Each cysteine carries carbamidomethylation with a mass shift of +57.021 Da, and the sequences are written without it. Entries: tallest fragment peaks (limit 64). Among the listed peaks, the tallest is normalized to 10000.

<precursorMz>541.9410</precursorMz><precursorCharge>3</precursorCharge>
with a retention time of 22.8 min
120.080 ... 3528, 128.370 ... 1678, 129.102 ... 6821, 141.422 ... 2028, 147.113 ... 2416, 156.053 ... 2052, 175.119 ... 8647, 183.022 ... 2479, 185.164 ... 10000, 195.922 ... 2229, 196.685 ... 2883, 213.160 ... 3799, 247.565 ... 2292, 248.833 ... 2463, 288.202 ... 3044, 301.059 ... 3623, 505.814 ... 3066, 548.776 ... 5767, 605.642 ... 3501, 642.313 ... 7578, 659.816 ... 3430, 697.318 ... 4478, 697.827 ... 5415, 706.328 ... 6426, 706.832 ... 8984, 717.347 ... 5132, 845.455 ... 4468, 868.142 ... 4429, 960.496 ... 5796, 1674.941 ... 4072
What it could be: {"VLEDAHNKENGELR": "90%"}
Modified residues: none | Intensity explained: 53% | Backbone bonds with an ion: 6 of 13 | From protein: Unconventional myosin-Vb (Myo5b, P21271) | Residues: 1002-1015 | Species: Mus musculus | Measured neutral mass: 1622.801 Da | Stretches of unproven order: V1-L2, E3-A5, H6-N7, E9-E12
Peak labels: 175.119 y1; 185.164 a2; 213.160 b2; 288.202 y2; 548.776 y9^2; 659.816 b12-H2O^2; 697.318 y12-H2O^2; 697.827 y12-NH3^2; 706.328 y12^2; 706.832 y12^2 M+1; 717.347 y6; 845.455 y7

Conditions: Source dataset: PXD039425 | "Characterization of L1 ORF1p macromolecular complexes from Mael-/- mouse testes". Taxon: Mus musculus. Sample details: strain: C57BL/6; material: testis extract; genotype: Mael knockout; time: 3 months of age; treatment: anti-ORF1p immunoprecipitation; extract: 300 mM KCl wash; rnase treatment: none. The proteins underwent trypsin digestion. MS/MS on Q Exactive, fragmentation by HCD.